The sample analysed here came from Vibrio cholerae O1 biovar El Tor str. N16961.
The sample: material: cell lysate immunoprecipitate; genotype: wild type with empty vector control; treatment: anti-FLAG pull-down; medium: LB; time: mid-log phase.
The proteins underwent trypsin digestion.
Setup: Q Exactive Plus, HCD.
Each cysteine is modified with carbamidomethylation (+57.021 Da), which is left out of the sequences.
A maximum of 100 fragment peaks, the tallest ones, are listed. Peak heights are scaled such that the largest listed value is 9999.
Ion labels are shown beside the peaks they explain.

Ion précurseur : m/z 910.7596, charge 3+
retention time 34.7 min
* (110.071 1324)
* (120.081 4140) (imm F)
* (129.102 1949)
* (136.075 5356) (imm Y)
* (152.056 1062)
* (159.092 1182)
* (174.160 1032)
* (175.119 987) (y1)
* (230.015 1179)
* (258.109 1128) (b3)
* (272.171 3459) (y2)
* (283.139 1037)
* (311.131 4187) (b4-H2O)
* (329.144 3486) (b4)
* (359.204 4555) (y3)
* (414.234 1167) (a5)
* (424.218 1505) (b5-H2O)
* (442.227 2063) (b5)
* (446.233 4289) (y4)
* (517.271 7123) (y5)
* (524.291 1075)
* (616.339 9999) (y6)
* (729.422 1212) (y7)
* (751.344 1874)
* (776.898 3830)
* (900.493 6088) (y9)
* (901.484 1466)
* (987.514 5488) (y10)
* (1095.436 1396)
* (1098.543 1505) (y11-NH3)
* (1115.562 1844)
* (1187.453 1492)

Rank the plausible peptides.
EAGAIVTDFAGGTDYM[Oxidation]QSGNIVASSPR
Confidence in the match: confident, 99%

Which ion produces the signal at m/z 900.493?
The peak at m/z 900.493 is assigned to y9, which represents the last 9 residues (GNIVASSPR), charge 1+.